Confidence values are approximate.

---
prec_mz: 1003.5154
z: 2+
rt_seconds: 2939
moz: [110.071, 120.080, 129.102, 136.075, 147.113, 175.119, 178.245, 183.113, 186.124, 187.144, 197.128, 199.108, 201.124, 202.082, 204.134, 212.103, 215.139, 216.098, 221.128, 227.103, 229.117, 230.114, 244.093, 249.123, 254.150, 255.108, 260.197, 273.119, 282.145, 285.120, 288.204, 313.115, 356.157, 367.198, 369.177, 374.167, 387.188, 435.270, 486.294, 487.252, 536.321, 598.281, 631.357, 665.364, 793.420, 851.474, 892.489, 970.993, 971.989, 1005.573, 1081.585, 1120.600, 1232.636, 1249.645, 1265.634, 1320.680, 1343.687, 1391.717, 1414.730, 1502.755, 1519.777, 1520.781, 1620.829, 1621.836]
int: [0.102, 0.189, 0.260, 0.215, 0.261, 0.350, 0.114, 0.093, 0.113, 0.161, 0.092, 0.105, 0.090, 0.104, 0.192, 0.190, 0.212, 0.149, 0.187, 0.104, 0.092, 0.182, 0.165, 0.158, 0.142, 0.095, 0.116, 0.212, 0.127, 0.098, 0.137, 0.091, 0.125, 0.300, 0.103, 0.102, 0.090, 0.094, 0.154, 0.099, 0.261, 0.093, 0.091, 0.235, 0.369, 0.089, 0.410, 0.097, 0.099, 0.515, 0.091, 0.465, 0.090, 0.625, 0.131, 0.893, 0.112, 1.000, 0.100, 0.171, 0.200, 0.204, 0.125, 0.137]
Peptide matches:
* LTGNTQAAEDLVQETFLR (very high)
Modified residues: none; Bonds covered: 15 of 17; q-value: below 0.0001
Peaks accounted for:
imm F: 120.080
y1: 175.119
a2: 187.144
b2-H2O: 197.128
internal DL-CO: 201.124
internal TQ-H2O: 212.103
b2: 215.139
internal NT: 216.098
internal TF-CO: 221.128
internal DL: 229.117
internal TQ: 230.114
internal TF: 249.123
b3-H2O: 254.150
internal TGN-H2O: 255.108
internal TGN: 273.119
y2: 288.204
b4-NH3: 369.177
internal TGNT: 374.167
y3: 435.270
b5: 487.252
y4: 536.321
b6-NH3: 598.281
y5: 665.364
y6: 793.420
y7: 892.489
y8: 1005.573
y9: 1120.600
y10: 1249.645
y11: 1320.680
y12: 1391.717
y13-NH3: 1502.755
y13: 1519.777
y13 iso1: 1520.781
y14: 1620.829
y14 iso1: 1621.836

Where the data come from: The sample analysed here came from Prevotella intermedia ATCC 25611 = DSM 20706. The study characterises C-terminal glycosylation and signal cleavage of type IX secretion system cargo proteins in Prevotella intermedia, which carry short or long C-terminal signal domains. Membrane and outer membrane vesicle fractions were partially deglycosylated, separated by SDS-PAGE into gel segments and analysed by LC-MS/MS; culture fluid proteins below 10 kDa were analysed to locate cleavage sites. The sample: strain: ATCC 25611; medium: brain-heart infusion and tryptic soy broth with hemin, vitamin K and cysteine; time: 24 h growth. Cleavage enzyme: trypsin. MS used: Orbitrap Fusion Lumos.